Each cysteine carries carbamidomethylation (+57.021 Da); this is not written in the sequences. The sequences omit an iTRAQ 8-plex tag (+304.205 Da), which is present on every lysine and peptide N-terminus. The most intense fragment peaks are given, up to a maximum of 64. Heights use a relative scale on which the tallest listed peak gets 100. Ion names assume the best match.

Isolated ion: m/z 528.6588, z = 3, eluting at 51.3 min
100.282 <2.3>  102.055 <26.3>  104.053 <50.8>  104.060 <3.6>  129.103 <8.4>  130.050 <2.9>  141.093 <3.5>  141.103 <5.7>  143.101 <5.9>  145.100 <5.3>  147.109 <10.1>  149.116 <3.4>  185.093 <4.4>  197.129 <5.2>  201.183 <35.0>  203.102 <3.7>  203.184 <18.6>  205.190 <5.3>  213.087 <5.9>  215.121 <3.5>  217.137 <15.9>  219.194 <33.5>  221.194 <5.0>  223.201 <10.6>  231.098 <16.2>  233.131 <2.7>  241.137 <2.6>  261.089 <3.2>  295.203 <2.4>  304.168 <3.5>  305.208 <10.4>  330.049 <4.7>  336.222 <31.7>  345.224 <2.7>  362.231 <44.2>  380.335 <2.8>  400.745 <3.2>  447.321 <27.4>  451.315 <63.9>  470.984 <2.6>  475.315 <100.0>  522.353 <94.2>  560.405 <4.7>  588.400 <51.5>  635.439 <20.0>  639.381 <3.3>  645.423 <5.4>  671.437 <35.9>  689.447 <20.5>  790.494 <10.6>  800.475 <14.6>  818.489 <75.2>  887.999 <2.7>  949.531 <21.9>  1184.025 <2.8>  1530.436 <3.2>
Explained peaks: 102.055 -> imm. E | 104.053 -> imm. M | 203.102 -> internal TE-CO | 213.087 -> internal TE-H2O | 231.098 -> internal TE | 261.089 -> internal EM | 362.231 -> b1 | 447.321 -> a2 | 451.315 -> y1 | 475.315 -> b2 | 522.353 -> y2 | 560.405 -> a3 | 588.400 -> b3 | 635.439 -> y3 | 671.437 -> b4-H2O | 689.447 -> b4 | 790.494 -> a5 | 800.475 -> b5-H2O | 818.489 -> b5 | 949.531 -> b6
Candidates, best first:
* GLITEMIAK - 99%
Formula: C57[13C]14H126N16[15N]2O19S | Theoretical neutral mass: 1582.9578 Da | Precursor error: -2.0 ppm | Explained intensity: 72% | Backbone bonds with an ion: 8 of 8 | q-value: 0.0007 | Protein match: Uncharacterized protein (PCOR1329_LOCUS41944, A0ABN9TTR1) | Position in protein: 464-472

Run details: The sample is from Prorocentrum donghaiense. Proteins were subjected to digestion with trypsin. Mass spectrometer: Q Exactive. Fragmentation method: HCD.